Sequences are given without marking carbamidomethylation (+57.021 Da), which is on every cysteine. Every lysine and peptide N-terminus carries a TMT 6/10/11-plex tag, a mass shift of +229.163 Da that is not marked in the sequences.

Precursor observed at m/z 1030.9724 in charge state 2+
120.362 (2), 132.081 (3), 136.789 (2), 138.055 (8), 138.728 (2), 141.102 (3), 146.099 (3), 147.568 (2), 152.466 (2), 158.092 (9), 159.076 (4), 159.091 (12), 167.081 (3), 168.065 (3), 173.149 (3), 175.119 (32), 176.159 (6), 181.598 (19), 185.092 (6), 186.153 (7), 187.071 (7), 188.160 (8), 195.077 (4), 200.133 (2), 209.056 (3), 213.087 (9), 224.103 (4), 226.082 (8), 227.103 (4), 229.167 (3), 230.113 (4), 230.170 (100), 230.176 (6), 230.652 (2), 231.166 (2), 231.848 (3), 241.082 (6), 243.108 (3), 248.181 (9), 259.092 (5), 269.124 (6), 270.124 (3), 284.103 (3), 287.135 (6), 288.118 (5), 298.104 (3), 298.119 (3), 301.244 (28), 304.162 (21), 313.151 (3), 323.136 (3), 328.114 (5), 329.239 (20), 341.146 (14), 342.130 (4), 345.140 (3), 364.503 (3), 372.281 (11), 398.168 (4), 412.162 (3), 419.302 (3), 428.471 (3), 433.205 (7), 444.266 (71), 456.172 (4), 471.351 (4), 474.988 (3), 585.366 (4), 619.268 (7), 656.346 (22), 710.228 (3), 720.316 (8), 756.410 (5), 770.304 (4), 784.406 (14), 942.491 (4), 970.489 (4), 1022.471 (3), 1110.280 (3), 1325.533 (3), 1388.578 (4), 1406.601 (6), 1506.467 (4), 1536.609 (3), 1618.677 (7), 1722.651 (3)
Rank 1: VDPDQWNQETGEEER (confidence 99%)
Modifications: only the fixed ones
Matched intensity: 59%
Protein: Interleukin-1 receptor accessory protein-like 1 (Il1rapl1, P59824)
Protein positions: 414-428
Species: Rattus norvegicus
Fragment matches: whole tag = 230.170 | b2 = 444.266 | y1 = 175.119 | a1 = 301.244 | b4 = 656.346 | y2 = 304.162 | b1 = 329.239 | int. PDQ = 341.146 | b5 = 784.406 | Imm-W = 159.091 | y1-NH3 = 158.092 | y6 = 720.316 | y3 = 433.205 | y5 = 619.268 | y2-NH3 = 287.135 | int. DPD = 328.114 | a5 = 756.410 | int. ETG = 288.118 | y11-NH3 = 1388.578 | b6 = 970.489 | a6 = 942.491 | int. DPDQ = 456.172

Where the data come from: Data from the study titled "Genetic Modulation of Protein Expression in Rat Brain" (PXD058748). Biological source: Rattus norvegicus. Proteins were subjected to digestion with trypsin. Run on Orbitrap Fusion, fragmented with HCD.